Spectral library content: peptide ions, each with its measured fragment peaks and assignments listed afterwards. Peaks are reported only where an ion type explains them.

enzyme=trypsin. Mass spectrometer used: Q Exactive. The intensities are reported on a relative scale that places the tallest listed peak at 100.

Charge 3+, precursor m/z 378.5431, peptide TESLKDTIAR
102.055	11	immonium E
112.087	3	immonium R-NH3
158.092	19	y1-NH3
175.118	64	y1
203.102	49	a2
213.087	3	b2-H2O
229.129	14	y2-NH3
231.095	12	b2
246.155	27	y2
300.117	2	b3-H2O
342.208	2	y3-NH3
359.240	17	y3
408.748	2	y7^2+
443.262	2	y4-NH3
452.265	3	y8^2+
460.286	48	y4
507.781	7	y9-H2O^2+
557.300	7	y5-H2O
558.290	3	y5-NH3
575.313	100	y5
685.396	3	y6-H2O
686.381	14	y6-NH3
703.405	75	y6
903.519	2	y8
Estimated confidence: almost certain, 99%

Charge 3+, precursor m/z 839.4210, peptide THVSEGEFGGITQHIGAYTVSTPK
209.140	4	internal-HV-CO
211.120	6	a2
217.082	2	internal-SE
221.104	6	b2-H2O
226.155	9	y2-H2O
237.135	4	internal-HV
239.114	100	b2
244.166	42	y2
320.173	4	b3-H2O
338.183	47	b3
345.214	8	y3
367.174	2	internal-TQH
403.147	3	internal-SEGE
407.205	3	b4-H2O
425.215	4	b4
432.247	8	y4
531.315	3	y5
536.247	6	b5-H2O
554.260	6	b5
611.280	3	b6
632.364	8	y6
712.328	2	a7
740.321	8	b7
740.848	4	b14^2+
795.425	4	y7
866.465	2	y8
887.387	7	b8
923.484	65	y9
944.408	3	b9
1001.435	18	b10
1036.570	28	y10
1096.509	2	b11-H2O
1114.520	11	b11
1173.628	43	y11
1185.582	2	b23^2+
1197.563	3	b12-H2O
1215.568	5	b12
1284.669	5	y12-NH3
1301.687	5	y12
1325.614	7	b13-H2O
1343.619	11	b13
1402.736	27	y13
1554.828	4	y15-H2O
1776.927	12	y17
1962.994	15	y19
2092.023	6	y20
2179.068	43	y21
2278.143	39	y22
Estimated confidence: almost certain, 99%

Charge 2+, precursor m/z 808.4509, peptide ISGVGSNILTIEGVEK
129.103	48	y1-H2O
130.087	11	y1-NH3
145.061	7	internal-SG
147.113	24	y1
157.098	7	internal-GV
173.128	28	a2
183.112	19	b2-H2O
201.124	32	b2
202.082	10	internal-SN
215.140	5	internal-LT
240.134	95	b3-H2O
244.130	8	internal-SGV
258.145	65	b3
259.103	7	internal-GSN
276.156	28	y2
286.140	6	internal-EGV
300.155	6	internal-IEG
372.188	15	internal-GSNI
432.245	53	y4
561.288	70	y5
598.288	7	b7-NH3
615.309	6	b7
674.369	27	y6
775.418	80	y7
888.506	100	y8
1001.584	15	y9
1259.674	59	y12
Estimated confidence: almost certain, 99%

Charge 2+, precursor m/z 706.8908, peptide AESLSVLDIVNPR
112.087	2	immonium R-NH3
158.091	2	y1-NH3
159.112	8	internal-SV-CO
173.092	31	a2
173.128	25	internal-SL-CO
175.118	15	y1
183.112	4	internal-SL-H2O
187.107	8	internal-SV
189.085	1	internal-ES-CO
199.071	6	internal-ES-H2O
201.087	52	b2
201.123	17	internal-SL
213.158	2	internal-VL
217.083	2	internal-ES
229.117	7	internal-LD
255.145	28	y2-NH3
270.107	42	b3-H2O
270.143	13	internal-SLS-H2O
272.171	28	y2
288.118	34	b3
288.153	7	internal-SLS
328.185	6	internal-VLD
342.201	2	internal-LDI
383.191	3	b4-H2O
386.214	17	y3
415.216	5	internal-SVLD
441.268	3	internal-VLDI
470.223	2	b5-H2O
485.281	19	y4
488.236	2	b5
598.366	70	y5
713.390	57	y6
826.475	100	y7
925.541	40	y8
1012.574	89	y9
1125.655	14	y10
1212.689	24	y11
Estimated confidence: almost certain, 99%

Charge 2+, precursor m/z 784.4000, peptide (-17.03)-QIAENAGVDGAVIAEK
101.071	11	immonium Q
102.055	56	immonium E
129.102	100	y1-H2O
130.086	18	y1-NH3
147.112	49	y1
197.128	39	a2
207.111	8	b2-H2O
258.144	27	y2-H2O
268.165	15	a3
276.154	21	y2
296.159	46	b3
347.191	54	y3
397.205	15	a4
425.202	16	b4
460.275	58	y4
610.282	92	b6
687.405	19	y7
802.425	59	y8
958.512	36	y10
Estimated confidence: almost certain, 99%

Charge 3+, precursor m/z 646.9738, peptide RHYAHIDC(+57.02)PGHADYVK
136.074	8	immonium Y
147.113	10	y1
181.109	2	internal-AH-CO
209.104	2	internal-AH
246.181	2	y2
292.140	1	internal-PGH
294.167	2	b2
324.130	4	internal-HAD
350.133	1	internal-ADY
363.177	1	internal-PGHA
366.177	2	internal-HID
381.151	1	internal-GHAD
389.709	1	b6^2+
409.245	4	y3
429.234	1	a3
457.231	4	b3
478.206	9	internal-PGHAD
487.195	2	internal-HADY
500.273	6	a4
523.739	1	y9^2+
528.269	27	b4
595.308	4	y5
637.333	42	a5
641.267	3	internal-PGHADY
665.329	56	b5
732.368	2	y6
750.413	4	a6
778.413	3	b6
789.388	4	y7
886.444	25	y8
893.439	54	b7
1025.469	4	a8
1046.467	2	y9
1053.463	12	b8
1161.500	7	y10
1207.539	11	b10
1316.608	23	a11
1344.602	9	b11
1415.632	4	b12
1530.665	100	b13
Estimated confidence: almost certain, 99%